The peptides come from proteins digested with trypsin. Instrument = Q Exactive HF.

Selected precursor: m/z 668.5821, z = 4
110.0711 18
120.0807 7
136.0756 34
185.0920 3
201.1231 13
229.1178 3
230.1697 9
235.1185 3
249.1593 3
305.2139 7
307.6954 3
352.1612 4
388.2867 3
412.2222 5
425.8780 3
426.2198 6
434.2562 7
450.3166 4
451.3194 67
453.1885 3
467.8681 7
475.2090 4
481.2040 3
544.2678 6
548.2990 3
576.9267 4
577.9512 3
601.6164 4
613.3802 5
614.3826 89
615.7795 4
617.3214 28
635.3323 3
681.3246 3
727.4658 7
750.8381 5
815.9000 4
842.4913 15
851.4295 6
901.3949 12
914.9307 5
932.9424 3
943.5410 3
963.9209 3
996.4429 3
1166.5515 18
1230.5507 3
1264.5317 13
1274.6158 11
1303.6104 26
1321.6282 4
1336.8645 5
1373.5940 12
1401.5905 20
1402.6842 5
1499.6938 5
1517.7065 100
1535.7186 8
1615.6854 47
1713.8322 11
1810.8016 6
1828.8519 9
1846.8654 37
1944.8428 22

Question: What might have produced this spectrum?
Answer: [TMTpro]-ENS[Phospho]PHWEHVDLTDIYK[TMTpro]
Est. probability: 99%

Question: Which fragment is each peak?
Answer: 451.32 y1, 614.38 y2, 307.70 y2++, 727.47 y3, 842.49 y4, 943.54 y5, 434.26 b1, 548.30 b2, 475.21 b5++, 1264.53 b7, 1401.59 b8, 467.87 b8+++, 750.84 b9++, 1615.69 b10, 576.93 b11+++, 1944.84 b13, 617.32 b3-H3PO4, 851.43 b5-H3PO4, 426.22 b5-H3PO4++, 1166.55 b7-H3PO4, 1303.61 b8-H3PO4, 1402.68 b9-H3PO4, 1517.71 b10-H3PO4, 815.90 b11-H3PO4++, 1846.87 b13-H3PO4, 963.92 b13-H2O++, 1373.59 a8, 201.12 internal DL-CO, 229.12 internal DL, 235.12 internal PH, 352.16 internal HVD, 453.19 internal HWE, 481.20 internal EHVD, 110.07 Imm-H, 136.08 Imm-Y, 305.21 intact tag